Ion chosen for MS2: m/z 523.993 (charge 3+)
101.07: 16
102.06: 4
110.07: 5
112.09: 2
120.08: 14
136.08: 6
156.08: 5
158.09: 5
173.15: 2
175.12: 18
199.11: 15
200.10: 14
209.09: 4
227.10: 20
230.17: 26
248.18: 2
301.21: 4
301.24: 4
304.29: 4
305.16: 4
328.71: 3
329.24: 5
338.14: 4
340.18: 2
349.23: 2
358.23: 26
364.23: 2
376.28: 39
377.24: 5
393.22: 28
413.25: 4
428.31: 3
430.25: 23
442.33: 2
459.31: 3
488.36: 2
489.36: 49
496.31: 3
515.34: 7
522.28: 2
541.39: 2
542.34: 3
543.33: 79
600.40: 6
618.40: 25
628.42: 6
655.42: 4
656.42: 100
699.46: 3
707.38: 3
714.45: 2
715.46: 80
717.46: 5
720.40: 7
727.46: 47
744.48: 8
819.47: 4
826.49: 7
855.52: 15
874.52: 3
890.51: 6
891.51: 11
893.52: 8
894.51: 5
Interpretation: [TMT6plex]-AELIAQPELK[TMT6plex]
Certainty: 99%
Theoretical neutral mass: 1568.9543 Da; Source protein: Desmoplakin (Dsp, F1LMV6)
Fragment ions: 656.42 = b4, 715.46 = y4, 543.33 = b3, 489.36 = y2, 727.46 = b5, 376.28 = y1, 230.17 = tag ion, 358.23 = y4 2+, 618.40 = y3, 430.25 = b2, 227.10 = int PE, 101.07 = immonium Q, 199.11 = int PE-CO, 855.52 = b6, 200.10 = int AQ, 515.34 = a3, 826.49 = y5-NH3, 600.40 = y3-H2O, 628.42 = a4, 413.25 = y5-H2O 2+, 102.06 = immonium E, 209.09 = int PE-H2O, 301.21 = b1, 699.46 = a5, 340.18 = int PEL, 349.23 = y4-H2O 2+

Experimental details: Species sampled: Rattus norvegicus. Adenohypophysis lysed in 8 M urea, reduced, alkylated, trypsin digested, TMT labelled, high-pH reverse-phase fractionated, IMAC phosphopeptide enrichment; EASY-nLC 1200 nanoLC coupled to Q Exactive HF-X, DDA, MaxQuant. Recorded for this sample: material: adenohypophysis; multiplexed conditions: negative control and GnRH (gonadorelin) treated. Digested with trypsin. MS2 fragmentation method: HCD.